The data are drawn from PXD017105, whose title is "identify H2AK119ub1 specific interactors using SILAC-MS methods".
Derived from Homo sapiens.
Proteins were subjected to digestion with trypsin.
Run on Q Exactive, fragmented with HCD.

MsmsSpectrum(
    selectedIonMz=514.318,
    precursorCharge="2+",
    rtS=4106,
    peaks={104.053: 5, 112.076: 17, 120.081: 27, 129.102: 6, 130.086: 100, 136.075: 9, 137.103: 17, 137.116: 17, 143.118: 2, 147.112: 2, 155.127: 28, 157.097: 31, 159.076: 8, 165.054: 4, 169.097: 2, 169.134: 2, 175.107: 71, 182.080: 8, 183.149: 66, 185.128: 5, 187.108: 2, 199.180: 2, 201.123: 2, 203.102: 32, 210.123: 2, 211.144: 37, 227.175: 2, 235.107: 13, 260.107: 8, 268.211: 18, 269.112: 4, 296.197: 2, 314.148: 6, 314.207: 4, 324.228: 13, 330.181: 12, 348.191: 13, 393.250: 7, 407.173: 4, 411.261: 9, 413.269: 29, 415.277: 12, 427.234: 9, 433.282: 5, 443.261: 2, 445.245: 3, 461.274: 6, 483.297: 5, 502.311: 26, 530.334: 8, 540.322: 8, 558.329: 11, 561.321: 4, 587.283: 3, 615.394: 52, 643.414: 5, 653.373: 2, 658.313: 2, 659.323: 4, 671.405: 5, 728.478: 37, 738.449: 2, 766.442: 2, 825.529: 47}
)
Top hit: TTPLLSFLK[Label:13C(6)15N(2)]
Certainty: 99%
Lower-ranked matches: n/a
Modified residues: a heavy SILAC label on K9 | Molecular formula: C43[13C]6H82N8[15N]2O13 | Monoisotopic mass: 1026.6205 Da | Intensity explained: 65% | Backbone bonds with an ion: 7 of 8 | Source protein: Regulator of nonsense transcripts 3B (UPF3B, Q9BZI7) | Residues: 197-205 | Species: Homo sapiens | Order not fixed by the main ion series: none
Labelled peaks: 120.08 is imm. F, 137.12 is y1-H2O, 155.13 is y1, 175.11 is a2, 183.15 is int PL-CO, 199.18 is int LL-CO, 201.12 is int LS, 203.10 is b2, 211.14 is int PL, 227.18 is int LL, 235.11 is int SF, 268.21 is y2, 296.20 is int LLS-H2O, 314.21 is int LLS, 324.23 is int PLL, 330.18 is int LSF-H2O, 348.19 is int LSF, 411.26 is int PLLS, 413.27 is y7(2+), 415.28 is y3, 461.27 is int LLSF, 502.31 is y4, 558.33 is int PLLSF, 615.39 is y5, 728.48 is y6, 825.53 is y7